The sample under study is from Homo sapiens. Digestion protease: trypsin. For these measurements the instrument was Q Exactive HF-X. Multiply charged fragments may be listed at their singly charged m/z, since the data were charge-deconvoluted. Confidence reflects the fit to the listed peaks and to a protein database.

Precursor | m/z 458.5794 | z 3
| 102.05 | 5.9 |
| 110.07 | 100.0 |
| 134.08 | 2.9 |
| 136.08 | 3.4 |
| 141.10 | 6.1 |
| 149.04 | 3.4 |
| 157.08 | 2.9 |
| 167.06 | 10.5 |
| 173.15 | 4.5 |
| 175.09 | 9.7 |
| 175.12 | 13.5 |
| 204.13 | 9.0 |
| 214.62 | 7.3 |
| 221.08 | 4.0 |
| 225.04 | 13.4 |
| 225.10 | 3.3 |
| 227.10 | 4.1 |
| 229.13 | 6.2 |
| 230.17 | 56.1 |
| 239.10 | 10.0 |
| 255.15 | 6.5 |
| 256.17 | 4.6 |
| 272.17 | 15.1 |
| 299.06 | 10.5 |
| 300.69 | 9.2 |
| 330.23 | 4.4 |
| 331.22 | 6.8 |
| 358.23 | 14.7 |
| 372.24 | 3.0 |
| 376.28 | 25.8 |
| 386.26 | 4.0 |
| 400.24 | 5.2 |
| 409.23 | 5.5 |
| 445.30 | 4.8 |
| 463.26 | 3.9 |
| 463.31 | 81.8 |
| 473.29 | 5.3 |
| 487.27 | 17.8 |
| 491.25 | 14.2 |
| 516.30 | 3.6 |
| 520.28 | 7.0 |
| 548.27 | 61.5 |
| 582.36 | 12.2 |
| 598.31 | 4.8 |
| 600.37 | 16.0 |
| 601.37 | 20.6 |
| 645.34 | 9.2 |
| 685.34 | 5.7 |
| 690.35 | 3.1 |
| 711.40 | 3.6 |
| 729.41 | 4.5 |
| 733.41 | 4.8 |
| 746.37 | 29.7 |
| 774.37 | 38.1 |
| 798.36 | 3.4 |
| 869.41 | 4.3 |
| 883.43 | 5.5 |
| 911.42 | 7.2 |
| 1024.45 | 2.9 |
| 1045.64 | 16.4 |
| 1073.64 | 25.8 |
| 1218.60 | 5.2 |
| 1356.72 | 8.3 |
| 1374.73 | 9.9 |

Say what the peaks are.
102.05,imm. E
110.07,imm. H
225.10,internal-HS
227.10,internal-PE
230.17,cleaved tag
300.69,y3 2+
331.22,b1
376.28,y1
445.30,y2-H2O
463.26,a2
463.31,y2
491.25,b2
520.28,a3
548.27,b3
582.36,y3-H2O
600.37,y3
711.40,y4-H2O
729.41,y4
746.37,a5
774.37,b5
883.43,a6
911.42,b6

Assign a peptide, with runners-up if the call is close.
(tmt)-TC(cam)GPEHSK(tmt)
ID confidence: very high, 99%
Close rivals: none close

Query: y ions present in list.
y1, y2, y3 and y4.